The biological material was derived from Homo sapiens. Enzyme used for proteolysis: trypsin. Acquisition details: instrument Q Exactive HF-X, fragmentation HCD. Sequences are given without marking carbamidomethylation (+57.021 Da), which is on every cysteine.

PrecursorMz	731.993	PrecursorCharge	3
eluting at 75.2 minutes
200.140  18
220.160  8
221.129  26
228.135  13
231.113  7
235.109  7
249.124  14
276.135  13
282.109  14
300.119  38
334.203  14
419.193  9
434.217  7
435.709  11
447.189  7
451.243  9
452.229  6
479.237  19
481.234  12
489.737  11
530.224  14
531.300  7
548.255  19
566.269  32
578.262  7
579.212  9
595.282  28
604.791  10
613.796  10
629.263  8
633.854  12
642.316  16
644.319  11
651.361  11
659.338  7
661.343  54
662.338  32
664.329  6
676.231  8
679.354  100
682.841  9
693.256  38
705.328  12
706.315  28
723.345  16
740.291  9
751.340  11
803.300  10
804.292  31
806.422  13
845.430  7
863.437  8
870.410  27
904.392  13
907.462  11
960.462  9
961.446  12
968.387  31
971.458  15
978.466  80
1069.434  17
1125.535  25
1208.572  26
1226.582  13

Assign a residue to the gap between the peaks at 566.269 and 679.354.
Spacing 113.085 -> leucine or isoleucine (L/I), residue mass 113.084.

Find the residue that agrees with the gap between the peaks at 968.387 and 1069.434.
The gap comes to 101.047. The residue that fits is threonine (T), residue mass 101.048.

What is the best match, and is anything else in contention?
NLNHSLPSDFTFQNM[+15.9949]NS[+79.9663]K[+4.0251] 99%

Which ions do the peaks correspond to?
ion	m/z
y4	579.212
y5	693.256
y7	968.387
y8	1069.434
b2	228.135
b4	479.237
b5	566.269
b6	679.354
b8	863.437
b9	978.466
b9++	489.737
b10	1125.535
b11	1226.582
b11++	613.796
y2-H3PO4	220.160
y3-H3PO4	334.203
y4-H3PO4	481.234
y5-H3PO4	595.282
y5-CH4SO	629.263
y5-NH3	676.231
y6-H3PO4	723.345
y6-H2O	803.300
y6-NH3	804.292
y7-H3PO4	870.410
y7-CH4SO	904.392
y7-H3PO4++	435.709
y8-H3PO4	971.458
b5-H2O	548.255
b6-H2O	661.343
b8-H2O	845.430
b9-H2O	960.462
b9-NH3	961.446
b11-H2O	1208.572
b11-H2O++	604.791
a2	200.140
a4	451.243
a6	651.361
internal FT-CO	221.129
internal FT-H2O	231.113
internal FT	249.124
internal FQ	276.135
internal PSD-H2O	282.109
internal PSD	300.119
internal PSDF	447.189
internal LNHS	452.229

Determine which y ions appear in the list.
y4, y5, y7 and y8.